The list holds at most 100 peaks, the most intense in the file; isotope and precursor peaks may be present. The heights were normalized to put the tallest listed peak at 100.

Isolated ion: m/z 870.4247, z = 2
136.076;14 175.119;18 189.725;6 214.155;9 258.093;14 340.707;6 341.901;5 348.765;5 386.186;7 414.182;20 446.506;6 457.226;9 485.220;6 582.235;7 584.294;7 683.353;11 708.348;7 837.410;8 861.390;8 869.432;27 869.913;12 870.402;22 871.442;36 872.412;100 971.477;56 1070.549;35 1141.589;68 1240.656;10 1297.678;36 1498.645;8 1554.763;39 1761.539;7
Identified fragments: y8 872.412; y11 1141.589; y9 971.477; y15 1554.763; y13 1297.678; y10 1070.549; int. PC[+57.0215]GV 414.182; y1 175.119; int. PC[+57.0215] 258.093; y12 1240.656; b6-NH3 582.235; int. PC[+57.0215]GVA 485.220
Peptide: ANPC[+57.0215]GVAVVPEDEGGIR
Confidence: near certain
Other contenders: none close
Mods: carbamidomethylation on C4; Elemental formula: C72H118N22O26S; Matched intensity: 65%; Backbone bonds with an ion: 8 of 16; Source protein: Bifunctional purine biosynthesis protein PurH (purH, Q9HUV9); Species: Pseudomonas aeruginosa; Peptide ends: one end was not made by the enzyme; Residues whose order the peaks leave open: A1-N2, P3-C4, P10-I16

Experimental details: Sample origin: Pseudomonas aeruginosa BWHPSA046. The sample: strain: PAO1; material: total cell lysate; extract: streptavidin enrichment of desthiobiotin-clicked proteins. The protease used was trypsin. Instrument: Q Exactive Plus. Note that fragments of known charge are reported as if singly charged.